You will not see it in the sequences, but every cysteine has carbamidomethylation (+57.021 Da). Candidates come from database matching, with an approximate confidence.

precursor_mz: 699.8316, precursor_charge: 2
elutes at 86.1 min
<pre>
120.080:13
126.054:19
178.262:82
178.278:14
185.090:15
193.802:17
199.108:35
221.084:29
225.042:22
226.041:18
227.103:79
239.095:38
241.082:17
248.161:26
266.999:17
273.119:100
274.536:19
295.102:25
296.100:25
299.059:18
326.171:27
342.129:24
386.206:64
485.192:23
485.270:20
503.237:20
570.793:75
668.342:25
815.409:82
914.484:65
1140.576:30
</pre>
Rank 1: (ac)-TDPEVFCFITK (high)
Mods: acetylation on the N-terminus; Molecular formula: C64H95N13O20S; Calculated monoisotopic mass: 1397.6537 Da; Matched intensity: 38%; Backbone bonds with an ion: 5 of 10; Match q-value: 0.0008; Protein match: Zinc finger CCCH-type antiviral protein 1 (Zc3hav1, Q3UPF5); Protein's organism: Mus musculus; Order not fixed by the main ion series: T1-D2, P3-E4, C7-I9, T10-K11
Fragment assignments: 120.080: imm F; 241.082: b2-H2O; 248.161: y2; 326.171: PEV internal; 342.129: DPE internal; 485.192: b4; 570.793: y9²⁺; 668.342: y5; 815.409: y6; 914.484: y7; 1140.576: y9

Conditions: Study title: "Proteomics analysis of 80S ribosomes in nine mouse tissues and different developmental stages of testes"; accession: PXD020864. The sample derives from Mus musculus. Conditions of this sample: material: liver; time: adult; extract: 80S ribosome (monosome) proteins. The protein sample was treated with trypsin for digestion. Tandem mass spectra were obtained on Orbitrap Fusion Lumos by means of HCD fragmentation.